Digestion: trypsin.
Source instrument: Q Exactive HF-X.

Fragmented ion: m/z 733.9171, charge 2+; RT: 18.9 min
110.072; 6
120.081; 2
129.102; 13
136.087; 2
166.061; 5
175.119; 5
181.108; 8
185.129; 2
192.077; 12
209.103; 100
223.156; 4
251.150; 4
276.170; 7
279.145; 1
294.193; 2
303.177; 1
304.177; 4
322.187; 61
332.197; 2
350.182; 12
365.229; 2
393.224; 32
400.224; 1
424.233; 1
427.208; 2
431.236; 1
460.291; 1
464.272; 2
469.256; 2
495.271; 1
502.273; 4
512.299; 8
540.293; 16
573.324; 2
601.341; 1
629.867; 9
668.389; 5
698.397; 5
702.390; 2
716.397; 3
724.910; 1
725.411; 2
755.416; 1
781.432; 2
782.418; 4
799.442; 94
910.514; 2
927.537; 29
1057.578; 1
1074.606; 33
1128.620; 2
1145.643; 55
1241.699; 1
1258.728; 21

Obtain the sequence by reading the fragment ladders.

The precursor sits at m/z 733.9171 with charge 2+, so the neutral mass is 1465.820 Da.

y series | from C-terminus | start H2O + H+ (19.018):
y1 175.119: +156.101 = R
y2 303.177: +128.058 = Q
y3 431.236: +128.059 = Q
y4 502.273: +71.037 = A
y5 601.341: +99.068 = V
y6 702.390: +101.049 = T
y7 799.442: +97.052 = P
y8 927.537: +128.095 = K
y9 1074.606: +147.069 = F
y10 1145.643: +71.037 = A
y11 1258.728: +113.085 = L/I
The whole peptide (MH+) lies 208.10 above the last y ion, matching tentatively A + H, order unknown

b ions read from the N-terminal end; the starting point is a proton (1.007):
b2 209.103: +208.096 = tentatively A + H, order unknown
b3 322.187: +113.084 = L/I
b4 393.224: +71.037 = A
b5 540.293: +147.069 = F
b6 668.389: +128.096 = K

Combined: [208.096 Da]LAFKPTVAQQR. These steps give only the mass of each gap. L = Leu or Ile.

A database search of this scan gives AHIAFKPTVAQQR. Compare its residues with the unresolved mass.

The gap of 208.096 is AH, calculated 208.096.
The peptide's calculated mass is 1465.815 Da.

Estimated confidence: secure
Assigned peaks:
| m/z | ion |
|---|---|
| 175.119 | y1 |
| 303.177 | y2 |
| 431.236 | y3 |
| 502.273 | y4 |
| 601.341 | y5 |
| 702.390 | y6 |
| 799.442 | y7 |
| 400.224 | y7++ |
| 927.537 | y8 |
| 464.272 | y8++ |
| 1074.606 | y9 |
| 1145.643 | y10 |
| 573.324 | y10++ |
| 1258.728 | y11 |
| 629.867 | y11++ |
| 698.397 | y12++ |
| 209.103 | b2 |
| 322.187 | b3 |
| 393.224 | b4 |
| 540.293 | b5 |
| 668.389 | b6 |
| 781.432 | y7-H2O |
| 782.418 | y7-NH3 |
| 910.514 | y8-NH3 |
| 1057.578 | y9-NH3 |
| 1128.620 | y10-NH3 |
| 1241.699 | y11-NH3 |
| 304.177 | b3-H2O |
| 181.108 | a2 |
| 294.193 | a3 |
| 365.229 | a4 |
| 512.299 | a5 |
| 724.910 | prec-H2O++ |
| 185.129 | IA internal |
| 223.156 | HI-CO internal |
| 251.150 | HI internal |
| 276.170 | FK internal |
| 332.197 | IAF internal |
| 460.291 | IAFK internal |
| 469.256 | HIAF internal |
| 110.072 | H immonium |
| 120.081 | F immonium |
| 725.411 | prec-H2O++ isotope |